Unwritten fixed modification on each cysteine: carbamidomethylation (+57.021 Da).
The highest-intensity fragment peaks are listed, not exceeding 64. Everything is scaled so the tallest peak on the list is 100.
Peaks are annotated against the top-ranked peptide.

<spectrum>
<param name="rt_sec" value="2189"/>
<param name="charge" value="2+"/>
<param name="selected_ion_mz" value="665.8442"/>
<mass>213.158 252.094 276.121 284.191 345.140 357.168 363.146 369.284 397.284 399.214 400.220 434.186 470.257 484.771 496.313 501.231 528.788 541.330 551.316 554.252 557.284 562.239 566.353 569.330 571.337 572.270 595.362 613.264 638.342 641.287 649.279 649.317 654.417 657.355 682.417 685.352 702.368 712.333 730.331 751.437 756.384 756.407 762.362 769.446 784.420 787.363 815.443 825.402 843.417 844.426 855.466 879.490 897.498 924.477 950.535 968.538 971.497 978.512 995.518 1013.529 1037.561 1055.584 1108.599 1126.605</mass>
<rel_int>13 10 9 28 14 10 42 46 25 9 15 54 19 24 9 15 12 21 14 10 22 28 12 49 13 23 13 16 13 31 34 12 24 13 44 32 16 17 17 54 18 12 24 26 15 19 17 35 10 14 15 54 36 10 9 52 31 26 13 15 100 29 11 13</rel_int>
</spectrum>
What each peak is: y3 (276.121), y4 (363.146), y5 (434.186), y6 (562.239), y7 (649.279), y8 (762.362), b2 (213.158), b3 (284.191), b4 (397.284), b6 (569.330), b7 (682.417), b8 (769.446), b9 (897.498), b10 (968.538), b11 (1055.584), b12 (1126.605), y4-H2O (345.140), b6-H2O (551.316), b8-H2O (751.437), b9-H2O (879.490), b10-H2O (950.535), b11-H2O (1037.561), b12-H2O (1108.599), a4 (369.284), a6 (541.330), a7 (654.417), internal LSQA (400.220)
Leading candidate: IVAIGDLSQASAGE, probability 99%
Calculated mass: 1329.6776 Da
Precursor mass error: -2.8 ppm
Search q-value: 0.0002
From protein: Dihydroorotase (CCNA_00392, A0A0H3C5S1)
Position in protein: 32-45
Species: Caulobacter vibrioides
Measured neutral mass: 1329.674 Da
Cleavage: one end was not made by the enzyme
Order not fixed by the main ion series: I1-V2, G5-D6, G13-E14

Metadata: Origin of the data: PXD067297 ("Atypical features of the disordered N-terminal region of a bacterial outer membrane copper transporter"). Sample origin: Caulobacter vibrioides NA1000. Recorded for this sample: strain: NA1000; medium: PYE. The proteins were cleaved with trypsin. The data come from timsTOF Pro.